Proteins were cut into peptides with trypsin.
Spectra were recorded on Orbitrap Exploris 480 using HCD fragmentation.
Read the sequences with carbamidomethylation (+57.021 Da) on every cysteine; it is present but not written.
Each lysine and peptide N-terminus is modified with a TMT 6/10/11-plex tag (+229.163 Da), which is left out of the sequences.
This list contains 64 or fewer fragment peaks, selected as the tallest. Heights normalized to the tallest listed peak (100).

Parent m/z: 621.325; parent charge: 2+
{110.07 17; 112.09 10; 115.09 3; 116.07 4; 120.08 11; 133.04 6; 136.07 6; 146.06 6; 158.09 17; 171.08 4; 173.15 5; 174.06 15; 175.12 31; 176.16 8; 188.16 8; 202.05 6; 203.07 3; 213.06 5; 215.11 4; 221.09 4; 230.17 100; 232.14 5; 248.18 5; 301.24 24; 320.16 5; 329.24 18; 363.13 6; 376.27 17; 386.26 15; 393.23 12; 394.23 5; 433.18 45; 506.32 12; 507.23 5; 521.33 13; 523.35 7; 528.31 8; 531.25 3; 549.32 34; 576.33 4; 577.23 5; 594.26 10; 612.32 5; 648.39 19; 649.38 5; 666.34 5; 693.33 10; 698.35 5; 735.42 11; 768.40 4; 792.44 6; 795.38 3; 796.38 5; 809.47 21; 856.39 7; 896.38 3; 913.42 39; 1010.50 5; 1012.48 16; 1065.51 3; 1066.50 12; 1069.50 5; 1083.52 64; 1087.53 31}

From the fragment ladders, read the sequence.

Precursor (2+) at m/z 621.325: neutral mass 1240.635 Da.

For the y series, read from the C-terminus and start from water plus a proton (19.018):
y1 175.12: +156.10 = R
y2 232.14: +57.02 = G
y4 507.23: +275.09 = maybe M(+15.99) + Q; order not shown
y5 594.26: +87.03 = S
y6 693.33: +99.07 = V
y7 856.39: +163.06 = Y
y8 913.42: +57.03 = G
What remains between the final y ion and the whole peptide (MH+)? 328.22 = V with the terminal +229.16

Stepping through the b ions from the N-terminus, beginning from a proton (1.007):
b1 329.24: +328.23 = V with the terminal +229.16
b2 386.26: +57.02 = G
b3 549.32: +163.06 = Y
b4 648.39: +99.07 = V
b5 735.42: +87.03 = S
b6 792.44: +57.02 = G
b 1010.50: +218.06 = maybe A + M(+15.99), or M + S; order not shown
MH+ minus water minus the last b ion: 213.13 = maybe G + R; order not shown

These steps get as far as VGYVSG[218.06]GR, leaving the gaps open.

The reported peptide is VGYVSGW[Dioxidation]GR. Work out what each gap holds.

- W[Dioxidation]: calculated 218.069, observed 218.06
Its calculated mass is 1240.640 Da, and the precursor gives 1240.635.

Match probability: 90%
Identified fragments: 175.12 [y1 +R], 232.14 [y2 +G], 507.23 [y4 +GW[Dioxidation]], 594.26 [y5 +S], 693.33 [y6 +V], 856.39 [y7 +Y], 913.42 [y8 +G], 329.24 [b1 +V], 386.26 [b2 +G], 549.32 [b3 +Y], 648.39 [b4 +V], 735.42 [b5 +S], 792.44 [b6 +G], 1010.50 [b7 +W[Dioxidation]], 158.09 [y1-NH3], 215.11 [y2-NH3], 433.18 [y3-NH3], 577.23 [y5-NH3], 896.38 [y8-NH3], 301.24 [a1], 521.33 [a3], 612.32 [precursor-H2O++], 221.09 [int. GY], 320.16 [int. GYV], 363.13 [int. SGW[Dioxidation]], 112.09 [R-NH3 immonium], 136.07 [Y immonium], 230.17 [intact tag]